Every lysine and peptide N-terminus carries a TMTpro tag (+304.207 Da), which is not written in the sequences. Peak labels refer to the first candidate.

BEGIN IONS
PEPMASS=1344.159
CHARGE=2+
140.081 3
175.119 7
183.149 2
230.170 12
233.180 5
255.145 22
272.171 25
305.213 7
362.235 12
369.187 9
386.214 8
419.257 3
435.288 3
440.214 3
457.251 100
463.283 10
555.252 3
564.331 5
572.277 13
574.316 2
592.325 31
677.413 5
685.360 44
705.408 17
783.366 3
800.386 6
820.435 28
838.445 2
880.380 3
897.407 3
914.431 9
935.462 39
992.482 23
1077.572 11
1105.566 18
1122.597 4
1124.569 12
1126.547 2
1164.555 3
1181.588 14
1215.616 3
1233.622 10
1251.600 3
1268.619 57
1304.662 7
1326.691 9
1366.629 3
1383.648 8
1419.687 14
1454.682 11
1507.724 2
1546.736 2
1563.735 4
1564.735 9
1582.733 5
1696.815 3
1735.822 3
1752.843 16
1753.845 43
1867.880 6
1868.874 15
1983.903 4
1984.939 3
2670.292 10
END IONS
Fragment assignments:
| m/z | ion |
|---|---|
| 175.119 | y1 |
| 255.145 | y2-NH3 |
| 272.171 | y2 |
| 305.213 | tag ion |
| 362.235 | b1 |
| 369.187 | y3-NH3 |
| 386.214 | y3 |
| 435.288 | a2 |
| 440.214 | int PIND |
| 457.251 | y4 |
| 463.283 | b2 |
| 555.252 | y5-NH3 |
| 564.331 | a3 |
| 572.277 | y5 |
| 574.316 | b3-H2O |
| 592.325 | b3 |
| 677.413 | a4 |
| 685.360 | y6 |
| 705.408 | b4 |
| 783.366 | y7-NH3 |
| 800.386 | y7 |
| 820.435 | b5 |
| 897.407 | y8-NH3 |
| 914.431 | y8 |
| 935.462 | b6 |
| 992.482 | b7 |
| 1077.572 | a8 |
| 1105.566 | b8 |
| 1124.569 | y10 |
| 1164.555 | y11-NH3 |
| 1181.588 | y11 |
| 1215.616 | b9-H2O |
| 1233.622 | b9 |
| 1251.600 | y12-NH3 |
| 1268.619 | y12 |
| 1304.662 | b10 |
| 1366.629 | y13-NH3 |
| 1383.648 | y13 |
| 1419.687 | b11 |
| 1454.682 | y14 |
| 1563.735 | b13 |
| 1564.735 | y15-H2O |
| 1582.733 | y15 |
| 1735.822 | y17-NH3 |
| 1752.843 | y17 |
| 1867.880 | y18 |
| 1984.939 | b17-H2O |
Assignment: GTELDDGIQADSGPINDIDANPR (confidence 99%)
Formula: C105[13C]7H180N30[15N]2O44
Calculated mass: 2686.3007 Da
Explained intensity: 84%
Backbone bonds with an ion: 21 of 22
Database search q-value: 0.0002
Protein's organism: Mus musculus
Measured neutral mass: 2686.303 Da

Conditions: The sample under study is from Mus musculus. Experimental condition: strain: C57BL/6J; genotype: wild type; mixed in run: ages 6, 15, 24 and 30 months. The sample was digested using trypsin. Tandem mass spectra were obtained on Orbitrap Fusion Lumos.